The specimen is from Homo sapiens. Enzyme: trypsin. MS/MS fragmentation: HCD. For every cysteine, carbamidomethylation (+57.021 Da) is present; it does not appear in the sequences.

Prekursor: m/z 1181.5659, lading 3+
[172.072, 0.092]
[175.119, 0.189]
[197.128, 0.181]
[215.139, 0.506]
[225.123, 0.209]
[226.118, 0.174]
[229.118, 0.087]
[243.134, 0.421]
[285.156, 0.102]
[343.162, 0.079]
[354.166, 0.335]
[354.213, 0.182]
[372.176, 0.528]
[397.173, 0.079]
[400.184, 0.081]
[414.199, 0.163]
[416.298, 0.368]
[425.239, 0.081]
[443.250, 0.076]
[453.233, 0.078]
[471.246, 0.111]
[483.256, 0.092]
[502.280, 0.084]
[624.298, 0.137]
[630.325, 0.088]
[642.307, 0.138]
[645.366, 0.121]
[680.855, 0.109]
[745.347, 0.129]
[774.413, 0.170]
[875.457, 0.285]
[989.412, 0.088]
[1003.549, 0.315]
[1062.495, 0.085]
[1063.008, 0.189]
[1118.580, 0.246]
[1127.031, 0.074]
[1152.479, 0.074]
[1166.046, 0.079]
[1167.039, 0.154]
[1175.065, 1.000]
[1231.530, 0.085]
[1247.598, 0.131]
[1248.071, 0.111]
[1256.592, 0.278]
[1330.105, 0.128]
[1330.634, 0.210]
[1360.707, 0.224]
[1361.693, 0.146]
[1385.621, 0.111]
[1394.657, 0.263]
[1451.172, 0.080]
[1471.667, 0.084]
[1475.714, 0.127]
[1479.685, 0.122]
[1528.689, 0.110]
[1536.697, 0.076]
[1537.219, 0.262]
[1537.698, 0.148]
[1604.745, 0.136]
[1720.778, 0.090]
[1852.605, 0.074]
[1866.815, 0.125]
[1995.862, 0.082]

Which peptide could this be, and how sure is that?
ELEVNGIEFYPQKEFDEDLEDKTENDKIR (confident)

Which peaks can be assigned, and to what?
172.072 (NG internal) | 175.119 (y(1)) | 215.139 (a(2)) | 225.123 (b(2)-H2O) | 226.118 (PQ internal) | 229.118 (EV internal) | 243.134 (b(2)) | 285.156 (NGI internal) | 343.162 (EVN internal) | 354.166 (b(3)-H2O) | 354.213 (PQK internal) | 372.176 (b(3)) | 400.184 (EVNG internal) | 414.199 (NGIE internal) | 416.298 (y(3)) | 443.250 (a(4)) | 453.233 (b(4)-H2O) | 471.246 (b(4)) | 483.256 (PQKE internal) | 502.280 (y(8)++) | 624.298 (b(6)-H2O) | 630.325 (PQKEF internal) | 642.307 (b(6)) | 645.366 (y(5)) | 680.855 (y(11)++) | 745.347 (PQKEFD internal) | 774.413 (y(6)) | 875.457 (y(7)) | 1003.549 (y(8)) | 1062.495 (y(17)++) | 1118.580 (y(9)) | 1166.046 (y(19)-H2O++) | 1175.065 (y(19)++) | 1247.598 (y(10)) | 1248.071 (y(20)-NH3++) | 1256.592 (y(20)++) | 1330.105 (y(21)++) | 1360.707 (y(11)) | 1385.621 (y(22)-H2O++) | 1394.657 (y(22)++) | 1451.172 (y(23)++) | 1475.714 (y(12)) | 1479.685 (y(24)++) | 1536.697 (y(25)++) | 1604.745 (y(13))

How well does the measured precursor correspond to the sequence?
The calculated m/z is 1181.5652, so the error is +0.6 ppm.

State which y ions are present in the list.
y1, y3, y5, y6, y7, y8, y9, y10, y11, y12, y13, y17, y19, y20, y21, y22, y23, y24 and y25.

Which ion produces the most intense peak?
The m/z 1175.065 peak is y(19)++, meaning the last 19 residues (PQKEFDEDLEDKTENDKIR), charge 2+.